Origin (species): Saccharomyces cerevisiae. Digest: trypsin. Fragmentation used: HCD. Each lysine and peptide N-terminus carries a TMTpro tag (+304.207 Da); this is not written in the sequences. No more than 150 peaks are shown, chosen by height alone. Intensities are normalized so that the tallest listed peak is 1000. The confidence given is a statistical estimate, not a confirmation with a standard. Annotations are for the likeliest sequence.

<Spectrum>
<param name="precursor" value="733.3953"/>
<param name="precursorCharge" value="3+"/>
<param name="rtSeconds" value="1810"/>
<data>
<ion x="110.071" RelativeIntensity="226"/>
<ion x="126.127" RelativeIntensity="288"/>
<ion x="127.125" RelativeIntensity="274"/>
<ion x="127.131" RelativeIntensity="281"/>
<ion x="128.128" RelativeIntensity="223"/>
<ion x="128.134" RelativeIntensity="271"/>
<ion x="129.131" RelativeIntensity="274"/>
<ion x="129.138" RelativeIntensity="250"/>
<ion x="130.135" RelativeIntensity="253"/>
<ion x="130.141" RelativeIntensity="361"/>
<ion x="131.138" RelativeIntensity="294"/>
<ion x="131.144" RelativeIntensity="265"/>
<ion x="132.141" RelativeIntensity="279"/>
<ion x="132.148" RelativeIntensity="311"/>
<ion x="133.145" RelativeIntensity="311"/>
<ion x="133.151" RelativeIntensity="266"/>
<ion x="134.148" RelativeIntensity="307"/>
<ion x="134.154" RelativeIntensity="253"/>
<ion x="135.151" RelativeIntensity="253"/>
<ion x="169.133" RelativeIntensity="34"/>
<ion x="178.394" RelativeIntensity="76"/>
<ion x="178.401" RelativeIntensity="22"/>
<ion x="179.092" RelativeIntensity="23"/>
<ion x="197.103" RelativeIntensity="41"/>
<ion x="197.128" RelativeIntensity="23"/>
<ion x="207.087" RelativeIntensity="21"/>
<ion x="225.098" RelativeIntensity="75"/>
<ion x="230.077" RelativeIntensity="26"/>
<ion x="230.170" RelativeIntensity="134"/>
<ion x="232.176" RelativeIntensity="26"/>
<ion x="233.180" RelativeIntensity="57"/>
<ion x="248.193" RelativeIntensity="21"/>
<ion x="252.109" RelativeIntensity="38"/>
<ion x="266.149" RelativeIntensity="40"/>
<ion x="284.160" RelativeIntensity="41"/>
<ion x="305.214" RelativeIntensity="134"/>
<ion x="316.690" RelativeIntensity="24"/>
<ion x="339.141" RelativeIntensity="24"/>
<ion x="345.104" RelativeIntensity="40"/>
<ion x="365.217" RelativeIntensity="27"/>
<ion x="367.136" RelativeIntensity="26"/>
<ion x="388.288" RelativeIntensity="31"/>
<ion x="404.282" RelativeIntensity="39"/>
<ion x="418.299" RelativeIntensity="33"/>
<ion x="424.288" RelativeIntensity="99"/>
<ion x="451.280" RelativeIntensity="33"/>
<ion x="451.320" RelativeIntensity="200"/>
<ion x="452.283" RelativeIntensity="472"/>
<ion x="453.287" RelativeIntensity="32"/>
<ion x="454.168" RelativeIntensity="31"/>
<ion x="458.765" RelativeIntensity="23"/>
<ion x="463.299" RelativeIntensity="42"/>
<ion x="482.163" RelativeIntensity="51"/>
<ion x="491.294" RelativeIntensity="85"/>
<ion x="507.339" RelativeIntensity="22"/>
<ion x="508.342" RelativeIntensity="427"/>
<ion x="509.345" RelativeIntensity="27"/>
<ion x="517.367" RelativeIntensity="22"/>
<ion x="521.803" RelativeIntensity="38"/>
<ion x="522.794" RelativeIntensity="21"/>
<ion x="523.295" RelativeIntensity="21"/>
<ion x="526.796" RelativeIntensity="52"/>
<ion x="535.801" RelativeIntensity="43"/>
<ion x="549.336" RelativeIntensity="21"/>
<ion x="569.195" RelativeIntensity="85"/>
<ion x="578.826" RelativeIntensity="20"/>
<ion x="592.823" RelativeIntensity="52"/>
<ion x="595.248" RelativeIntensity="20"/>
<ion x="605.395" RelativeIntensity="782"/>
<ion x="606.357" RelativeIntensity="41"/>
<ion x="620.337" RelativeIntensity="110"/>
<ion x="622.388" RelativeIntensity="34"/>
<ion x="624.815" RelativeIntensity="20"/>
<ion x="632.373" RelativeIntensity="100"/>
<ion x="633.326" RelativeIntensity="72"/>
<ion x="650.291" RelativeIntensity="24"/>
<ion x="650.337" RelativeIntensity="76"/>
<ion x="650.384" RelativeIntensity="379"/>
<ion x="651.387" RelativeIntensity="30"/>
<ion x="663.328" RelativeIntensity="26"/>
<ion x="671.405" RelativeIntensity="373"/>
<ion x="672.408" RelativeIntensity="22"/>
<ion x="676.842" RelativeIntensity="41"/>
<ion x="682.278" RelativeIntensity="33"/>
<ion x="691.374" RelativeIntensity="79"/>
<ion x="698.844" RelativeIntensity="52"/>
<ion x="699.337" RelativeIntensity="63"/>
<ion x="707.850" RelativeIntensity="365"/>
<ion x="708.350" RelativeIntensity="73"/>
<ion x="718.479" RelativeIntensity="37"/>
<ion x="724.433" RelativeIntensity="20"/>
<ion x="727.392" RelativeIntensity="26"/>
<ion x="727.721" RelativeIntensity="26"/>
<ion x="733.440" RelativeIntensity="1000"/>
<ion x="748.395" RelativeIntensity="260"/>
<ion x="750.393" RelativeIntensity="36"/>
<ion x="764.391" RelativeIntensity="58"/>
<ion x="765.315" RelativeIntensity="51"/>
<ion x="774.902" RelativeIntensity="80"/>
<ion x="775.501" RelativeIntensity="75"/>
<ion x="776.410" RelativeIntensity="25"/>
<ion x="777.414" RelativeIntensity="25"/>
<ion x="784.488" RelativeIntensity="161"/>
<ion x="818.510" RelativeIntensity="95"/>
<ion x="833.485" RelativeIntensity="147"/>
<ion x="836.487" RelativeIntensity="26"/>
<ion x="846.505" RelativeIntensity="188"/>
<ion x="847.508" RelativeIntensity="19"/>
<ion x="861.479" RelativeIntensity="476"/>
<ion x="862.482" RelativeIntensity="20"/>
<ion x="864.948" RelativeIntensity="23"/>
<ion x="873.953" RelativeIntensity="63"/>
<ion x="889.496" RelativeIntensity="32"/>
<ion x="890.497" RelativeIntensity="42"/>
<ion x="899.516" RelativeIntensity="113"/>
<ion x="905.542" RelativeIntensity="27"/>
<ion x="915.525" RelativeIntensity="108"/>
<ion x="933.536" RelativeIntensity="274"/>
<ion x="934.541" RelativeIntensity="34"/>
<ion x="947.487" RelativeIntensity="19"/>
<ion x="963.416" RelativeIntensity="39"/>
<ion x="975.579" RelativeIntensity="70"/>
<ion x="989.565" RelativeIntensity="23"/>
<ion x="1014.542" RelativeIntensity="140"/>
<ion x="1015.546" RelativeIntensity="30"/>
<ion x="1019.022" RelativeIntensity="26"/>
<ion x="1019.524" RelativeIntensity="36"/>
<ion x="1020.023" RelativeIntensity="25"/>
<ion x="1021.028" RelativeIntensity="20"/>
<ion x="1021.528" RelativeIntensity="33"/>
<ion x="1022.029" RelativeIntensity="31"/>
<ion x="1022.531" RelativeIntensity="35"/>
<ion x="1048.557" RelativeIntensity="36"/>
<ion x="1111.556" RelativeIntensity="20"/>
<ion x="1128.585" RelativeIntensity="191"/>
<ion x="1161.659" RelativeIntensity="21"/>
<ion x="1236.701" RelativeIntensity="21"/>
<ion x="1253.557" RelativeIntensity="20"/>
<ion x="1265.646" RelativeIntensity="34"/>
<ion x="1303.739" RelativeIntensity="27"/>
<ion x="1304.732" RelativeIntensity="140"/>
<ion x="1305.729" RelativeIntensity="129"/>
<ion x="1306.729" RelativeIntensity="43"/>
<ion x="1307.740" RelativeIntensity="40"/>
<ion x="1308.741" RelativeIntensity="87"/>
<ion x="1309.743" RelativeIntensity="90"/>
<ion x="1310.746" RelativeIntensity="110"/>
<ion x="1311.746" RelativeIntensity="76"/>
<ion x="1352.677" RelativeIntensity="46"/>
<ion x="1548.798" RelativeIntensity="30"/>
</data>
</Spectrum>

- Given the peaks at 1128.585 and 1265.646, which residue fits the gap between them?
  Spacing 137.061 -> histidine (H), residue mass 137.059.

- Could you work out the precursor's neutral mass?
  2197.164 Da, found by subtracting 1.00728 from the m/z and multiplying the difference by 3.

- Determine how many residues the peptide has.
  Residue count: 14.

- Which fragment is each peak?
  451.320 [y(1) +K] | 508.342 [y(2) +G] | 671.405 [y(3) +Y] | 784.488 [y(4) +L] | 899.516 [y(5) +D] | 1014.542 [y(6) +D] | 1128.585 [y(7) +N] | 1265.646 [y(8) +H] | 633.326 [y(8)(2+)] | 1352.677 [y(9) +S] | 676.842 [y(9)(2+)] | 1548.798 [y(11) +PV] | 774.902 [y(11)(2+)] | 873.953 [y(13)(2+) +PT] | 452.283 [b(1) +F] | 549.336 [b(2) +P] | 650.384 [b(3) +T] | 846.505 [b(5) +PV] | 933.536 [b(6) +S] | 535.801 [b(7)(2+) +H] | 592.823 [b(8)(2+) +N] | 650.337 [b(9)(2+) +D] | 707.850 [b(10)(2+) +D] | 764.391 [b(11)(2+) +L] | 1111.556 [y(7)-NH3] | 624.815 [y(8)-NH3(2+)] | 864.948 [y(13)-H2O(2+)] | 632.373 [b(3)-H2O] | 915.525 [b(6)-H2O] | 526.796 [b(7)-H2O(2+)] | 698.844 [b(10)-H2O(2+)] | 699.337 [b(10)-NH3(2+)] | 424.288 [a(1)] | 622.388 [a(3)] | 818.510 [a(5)] | 905.542 [a(6)] | 727.392 [precursor-H2O(3+)] | 169.133 [int. PV-CO] | 197.103 [int. SH-CO] | 197.128 [int. PV] | 207.087 [int. SH-H2O] | 225.098 [int. SH] | 230.077 [int. ND] | 252.109 [int. HN] | 266.149 [int. PVS-H2O] | 284.160 [int. PVS] | 339.141 [int. SHN] | 345.104 [int. NDD] | 367.136 [int. HND] | 454.168 [int. SHND] | 482.163 [int. HNDD] | 650.291 [int. PVSHND] | 110.071 [imm H] | 305.214 [whole tag] | 126.127 [tag reporter] | 127.125 [tag reporter] | 127.131 [tag reporter] | 128.128 [tag reporter] | 128.134 [tag reporter] | 129.131 [tag reporter] | 129.138 [tag reporter] | 130.135 [tag reporter] | 130.141 [tag reporter] | 131.138 [tag reporter] | 131.144 [tag reporter] | 132.141 [tag reporter] | 132.148 [tag reporter] | 133.145 [tag reporter] | 133.151 [tag reporter] | 134.148 [tag reporter] | 134.154 [tag reporter] | 135.151 [tag reporter] | 453.287 [b(1)+i] | 509.345 [y(2)+i] | 651.387 [b(3)+i] | 672.408 [y(3)+i] | 708.350 [b(10)(2+)+i] | 727.721 [precursor-H2O(3+)+i] | 847.508 [b(5)+i] | 934.541 [b(6)+i]

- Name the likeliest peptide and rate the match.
  FPTPVSHNDDLYGK, 0.99
Probably mixed in: WEAGIPGK [z=2] - 605.395 [y(3)] | 620.337 [b(2)] | 691.374 [b(3)] | 718.479 [y(4)] | 748.395 [b(4)] | 775.501 [y(5)] | 861.479 [b(5)] | 975.579 [y(7)] | 1015.546 [b(7)]